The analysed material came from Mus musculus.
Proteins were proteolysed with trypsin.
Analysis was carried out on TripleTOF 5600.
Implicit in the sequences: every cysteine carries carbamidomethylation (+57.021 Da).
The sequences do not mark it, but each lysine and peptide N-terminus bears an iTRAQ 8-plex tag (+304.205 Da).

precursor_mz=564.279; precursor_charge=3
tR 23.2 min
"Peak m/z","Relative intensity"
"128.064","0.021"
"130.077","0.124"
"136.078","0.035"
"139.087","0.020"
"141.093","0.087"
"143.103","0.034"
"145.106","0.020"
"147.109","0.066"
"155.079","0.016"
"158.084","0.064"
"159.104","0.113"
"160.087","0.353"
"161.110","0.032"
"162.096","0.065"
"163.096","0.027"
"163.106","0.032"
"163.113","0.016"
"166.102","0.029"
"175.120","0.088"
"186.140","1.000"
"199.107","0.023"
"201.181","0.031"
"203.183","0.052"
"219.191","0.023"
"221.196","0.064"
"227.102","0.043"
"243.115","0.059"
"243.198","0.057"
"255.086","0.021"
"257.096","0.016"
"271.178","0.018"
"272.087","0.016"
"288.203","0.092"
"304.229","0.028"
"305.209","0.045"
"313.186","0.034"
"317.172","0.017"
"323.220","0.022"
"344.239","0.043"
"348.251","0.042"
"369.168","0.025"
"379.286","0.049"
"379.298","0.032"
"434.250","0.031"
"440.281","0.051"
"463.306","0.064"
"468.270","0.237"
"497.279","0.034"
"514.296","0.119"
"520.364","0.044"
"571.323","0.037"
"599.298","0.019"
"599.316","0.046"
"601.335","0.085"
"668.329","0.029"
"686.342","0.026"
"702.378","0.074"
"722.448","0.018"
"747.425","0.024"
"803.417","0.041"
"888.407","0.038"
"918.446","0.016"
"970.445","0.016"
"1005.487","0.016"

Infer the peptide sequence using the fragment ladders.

Precursor m/z = 564.279, charge = 3+, neutral mass = 1689.815 Da.

y-ion ladder, read starting at the C-terminus, from H2O plus a proton (19.018):
y1 175.120: +156.102 = R
y2 288.203: +113.083 = L/I
y4 514.296: +226.093 = a gap that may be E + P (this step gives no order)
y5 601.335: +87.039 = S
y6 702.378: +101.043 = T
y7 803.417: +101.039 = T
y8 918.446: +115.029 = D
y9 1005.487: +87.041 = S
Interval from the last y ion to the full peptide (MH+): 685.34 = an open gap

Reading the b ions from the N-terminus, with a proton (1.007) as the start:
b1 468.270: +467.263 = Y with the terminal +304.21
b2 599.316: +131.046 = M
b3 686.342: +87.026 = S
b5 888.407: +202.065 = a gap that may be A + M, or D + S (this step gives no order)

What the steps support is YMSSDTTS[gap 226.093]LR; they leave the rest open. Each L may be isoleucine.

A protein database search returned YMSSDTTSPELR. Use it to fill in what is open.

226.093 Da is PE, whose residues add up to 226.095.
Its calculated mass is 1689.819 Da, and the precursor gives 1689.815.

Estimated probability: 0.99
Marked peaks: b1 = 468.270; y4 = 514.296; y2 = 288.203; y1 = 175.120; y5 = 601.335; y6 = 702.378; a1 = 440.281; b2 = 599.316; y7 = 803.417; b5 = 888.407; a2 = 571.323; immonium Y = 136.078; y4-NH3 = 497.279; b3-H2O = 668.329; b3 = 686.342; y2-NH3 = 271.178; y8 = 918.446; y9 = 1005.487